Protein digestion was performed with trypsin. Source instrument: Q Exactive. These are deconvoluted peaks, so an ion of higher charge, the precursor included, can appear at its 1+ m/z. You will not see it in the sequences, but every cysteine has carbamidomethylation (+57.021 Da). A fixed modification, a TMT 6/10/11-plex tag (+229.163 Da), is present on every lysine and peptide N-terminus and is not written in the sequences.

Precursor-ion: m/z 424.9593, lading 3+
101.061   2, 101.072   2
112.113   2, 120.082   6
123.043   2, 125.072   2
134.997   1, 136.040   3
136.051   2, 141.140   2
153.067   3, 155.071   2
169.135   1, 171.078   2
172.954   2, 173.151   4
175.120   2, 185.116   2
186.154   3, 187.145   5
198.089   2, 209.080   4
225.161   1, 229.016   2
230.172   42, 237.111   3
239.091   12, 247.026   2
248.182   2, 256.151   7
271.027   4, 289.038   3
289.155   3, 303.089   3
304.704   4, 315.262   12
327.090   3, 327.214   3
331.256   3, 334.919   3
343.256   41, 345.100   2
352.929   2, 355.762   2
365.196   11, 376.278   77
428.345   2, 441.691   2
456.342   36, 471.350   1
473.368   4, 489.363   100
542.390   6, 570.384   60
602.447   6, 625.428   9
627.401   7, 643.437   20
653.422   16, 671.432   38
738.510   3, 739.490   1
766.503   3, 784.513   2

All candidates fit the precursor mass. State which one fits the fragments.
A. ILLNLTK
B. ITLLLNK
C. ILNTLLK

C.

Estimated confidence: almost certain, 98%
Fragment assignments: y2 489.363, y1 376.278, b3 570.384, tag ion 230.172, b1 343.256, b4 671.432, b2 456.342, a4 643.437, b4-H2O 653.422, a1 315.262, a3 542.390, y3 602.447, b5-H2O 766.503, a2 428.345, b5 784.513, y2-H2O 471.350